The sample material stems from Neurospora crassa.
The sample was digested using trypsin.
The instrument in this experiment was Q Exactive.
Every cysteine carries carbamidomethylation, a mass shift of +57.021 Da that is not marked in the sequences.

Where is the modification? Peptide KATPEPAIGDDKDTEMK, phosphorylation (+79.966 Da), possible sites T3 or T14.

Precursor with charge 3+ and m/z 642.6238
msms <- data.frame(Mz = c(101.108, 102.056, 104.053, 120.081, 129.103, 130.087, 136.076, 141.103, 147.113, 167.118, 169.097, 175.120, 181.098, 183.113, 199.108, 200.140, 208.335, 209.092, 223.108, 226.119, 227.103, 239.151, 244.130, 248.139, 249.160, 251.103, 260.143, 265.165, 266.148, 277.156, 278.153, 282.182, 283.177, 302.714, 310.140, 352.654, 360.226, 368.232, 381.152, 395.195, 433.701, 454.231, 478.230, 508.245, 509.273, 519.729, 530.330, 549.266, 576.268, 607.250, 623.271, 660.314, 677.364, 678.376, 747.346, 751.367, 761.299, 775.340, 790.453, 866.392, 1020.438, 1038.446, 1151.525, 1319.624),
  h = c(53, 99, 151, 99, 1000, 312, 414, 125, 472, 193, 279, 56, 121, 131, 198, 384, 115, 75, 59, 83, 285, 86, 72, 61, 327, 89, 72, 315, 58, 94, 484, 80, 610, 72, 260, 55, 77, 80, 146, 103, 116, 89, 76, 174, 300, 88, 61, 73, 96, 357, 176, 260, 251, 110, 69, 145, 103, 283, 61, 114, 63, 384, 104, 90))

Modification at T3 explains y12++ at 660.314, b7 at 775.340 and y9 at 1038.446; modification at T14 does not. The location is T3: KAT(ph)PEPAIGDDKDTEMK.

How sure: 0.99
What each peak is:
a1: 101.108
E immonium: 102.056
M immonium: 104.053
y1-H2O: 129.103
y1-NH3: 130.087
int. PA-CO: 141.103
y1: 147.113
int. PA: 169.097
b2-NH3: 183.113
int. PE-CO: 199.108
b2: 200.140
int. PE-H2O: 209.092
int. PE: 227.103
int. DK: 244.130
y2-H2O: 260.143
y2: 278.153
int. PAI: 282.182
b3-H3PO4: 283.177
b6++: 352.654
b3: 381.152
int. PEPA: 395.195
y7++: 433.701
int. PAIGD: 454.231
y4: 508.245
b5-H3PO4: 509.273
y9++: 519.729
y10++: 576.268
b5: 607.250
y5: 623.271
y12++: 660.314
b7-H3PO4: 677.364
a7: 747.346
y6: 751.367
b7: 775.340
b8-H3PO4: 790.453
y7: 866.392
y9-H2O: 1020.438
y9: 1038.446
y10: 1151.525
y12: 1319.624